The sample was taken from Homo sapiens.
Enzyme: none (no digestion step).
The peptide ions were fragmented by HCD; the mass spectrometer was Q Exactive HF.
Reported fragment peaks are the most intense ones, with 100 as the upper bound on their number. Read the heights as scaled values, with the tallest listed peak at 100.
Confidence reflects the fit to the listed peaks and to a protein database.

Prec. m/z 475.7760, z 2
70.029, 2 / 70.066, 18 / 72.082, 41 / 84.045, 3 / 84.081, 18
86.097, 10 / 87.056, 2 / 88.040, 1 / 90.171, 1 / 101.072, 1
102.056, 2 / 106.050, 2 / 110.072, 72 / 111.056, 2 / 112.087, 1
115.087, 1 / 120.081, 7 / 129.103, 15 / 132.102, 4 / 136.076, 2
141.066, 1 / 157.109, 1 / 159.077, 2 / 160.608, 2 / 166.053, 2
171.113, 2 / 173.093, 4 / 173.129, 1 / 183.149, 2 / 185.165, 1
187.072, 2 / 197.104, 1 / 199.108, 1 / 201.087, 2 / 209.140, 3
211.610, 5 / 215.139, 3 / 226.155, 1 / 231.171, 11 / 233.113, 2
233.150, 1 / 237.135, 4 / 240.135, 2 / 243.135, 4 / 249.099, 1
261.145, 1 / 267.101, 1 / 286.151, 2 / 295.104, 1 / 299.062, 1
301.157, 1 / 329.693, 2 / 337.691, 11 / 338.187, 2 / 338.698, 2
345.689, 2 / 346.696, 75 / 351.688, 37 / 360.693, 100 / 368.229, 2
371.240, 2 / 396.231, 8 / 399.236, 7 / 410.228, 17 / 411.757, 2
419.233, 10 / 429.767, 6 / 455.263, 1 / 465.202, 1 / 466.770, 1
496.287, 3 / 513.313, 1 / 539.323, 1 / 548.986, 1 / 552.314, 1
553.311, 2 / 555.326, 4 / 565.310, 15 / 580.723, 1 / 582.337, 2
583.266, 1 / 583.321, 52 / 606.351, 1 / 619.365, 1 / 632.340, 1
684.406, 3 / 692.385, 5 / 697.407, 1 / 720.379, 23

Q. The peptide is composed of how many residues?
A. The peptide has 8 residues.

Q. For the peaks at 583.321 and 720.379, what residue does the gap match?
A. Between the peaks lies a gap of 137.058, matching histidine (H), for which the residue mass is 137.059.

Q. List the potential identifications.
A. REIPSHVL
Assignment confidence: 99%

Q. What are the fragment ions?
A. imm(P) 70.07, imm(V) 72.08, imm(E-H2O) 84.05, imm(L/I) 86.10, imm(E) 102.06, imm(H) 110.07, imm(R-NH3) 112.09, y1 132.10, int. HV-CO 209.14, int. EI-CO 215.14, y2 231.17, int. HV 237.14, b4-NH3++ 240.14, int. EI 243.14, b2 286.15, b6-H2O++ 351.69, b6++ 360.69, y3 368.23, a3 371.24, b3 399.24, b7++ 410.23, y4 455.26, precursor-H2O++ 466.77, b4 496.29, y5 552.31, a5 555.33, b5-H2O 565.31, b5 583.32, a6 692.39, b6 720.38

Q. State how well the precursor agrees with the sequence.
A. By calculation the m/z is 475.7745, which means an error of +3.1 ppm.